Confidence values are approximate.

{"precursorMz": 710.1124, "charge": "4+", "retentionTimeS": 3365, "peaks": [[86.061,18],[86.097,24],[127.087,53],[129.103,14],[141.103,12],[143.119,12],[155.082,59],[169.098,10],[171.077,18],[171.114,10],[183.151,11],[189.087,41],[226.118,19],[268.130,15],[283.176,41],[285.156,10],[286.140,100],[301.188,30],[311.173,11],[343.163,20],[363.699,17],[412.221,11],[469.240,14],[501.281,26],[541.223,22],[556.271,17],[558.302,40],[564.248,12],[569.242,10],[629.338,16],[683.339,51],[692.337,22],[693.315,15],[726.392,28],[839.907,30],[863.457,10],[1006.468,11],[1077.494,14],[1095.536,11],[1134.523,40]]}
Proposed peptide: GLTGPIGPP[Oxidation]GPAGAPGDKGEAGPSGPAGPTGAR, outside chance
Neutral mass: 2836.420 Da
Explained peaks: 86.10 [immonium L/I], 143.12 [a2], 171.11 [b2], 226.12 [int GPA], 268.13 [int GPP[Oxidation]], 311.17 [b4-H2O], 363.70 [y8(2+)], 501.28 [y5], 558.30 [y6], 629.34 [y7], 726.39 [y8], 839.91 [y19(2+)], 863.46 [b10], 1095.54 [y13]

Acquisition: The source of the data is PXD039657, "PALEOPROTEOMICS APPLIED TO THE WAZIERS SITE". 5 mg bone samples digested by eFASP; LC-MS/MS on U3000 RSLC nano-HPLC coupled to Orbitrap Q Exactive Plus. Sample details: material: ancient bone (Pleistocene); extract: eFASP tryptic digest. The protein sample was treated with trypsin for digestion. MS instrument: Q Exactive Plus.